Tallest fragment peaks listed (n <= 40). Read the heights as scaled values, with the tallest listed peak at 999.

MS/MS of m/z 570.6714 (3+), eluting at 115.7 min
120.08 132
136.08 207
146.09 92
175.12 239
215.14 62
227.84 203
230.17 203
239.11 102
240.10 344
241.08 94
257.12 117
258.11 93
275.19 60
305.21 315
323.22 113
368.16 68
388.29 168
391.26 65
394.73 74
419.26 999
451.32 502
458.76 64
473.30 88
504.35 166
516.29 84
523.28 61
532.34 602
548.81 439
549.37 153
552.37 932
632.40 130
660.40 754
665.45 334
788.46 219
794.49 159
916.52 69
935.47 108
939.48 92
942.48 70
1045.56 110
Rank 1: [TMTpro]-NLQQQEITK[TMTpro] 0.99
PTMs: a TMTpro tag on the N-terminus and a TMTpro tag on K9 | Calculated monoisotopic mass: 1708.9969 Da | Share of listed intensity explained: 67% | Protein match: Isoform 3 of Kinesin-like protein KIF1B (KIF1B, O60333-3) | Residues: 931-939 | Measured neutral mass: 1708.992 Da | Order not shown by the fragments: none
Fragment matches: {"b1": 419.26, "y2": 552.37, "b3": 660.40, "b2": 532.34, "y1": 451.32, "int(QE-H2O)": 240.10, "y3": 665.45, "tag ion": 305.21, "b4": 788.46, "a2": 504.35, "y4": 794.49, "a3": 632.40, "int(QQ)": 257.12, "b6": 1045.56, "int(QE)": 258.11, "b5": 916.52, "a1": 391.26, "int(IT)": 215.14}

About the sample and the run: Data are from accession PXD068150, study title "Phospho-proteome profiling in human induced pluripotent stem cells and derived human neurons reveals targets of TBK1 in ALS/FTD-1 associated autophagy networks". Source species: Homo sapiens. Recorded for this sample: method: TMTpro 18-plex, Orbitrap HCD MS2. Digestion was done with trypsin. Ions fragmented via HCD.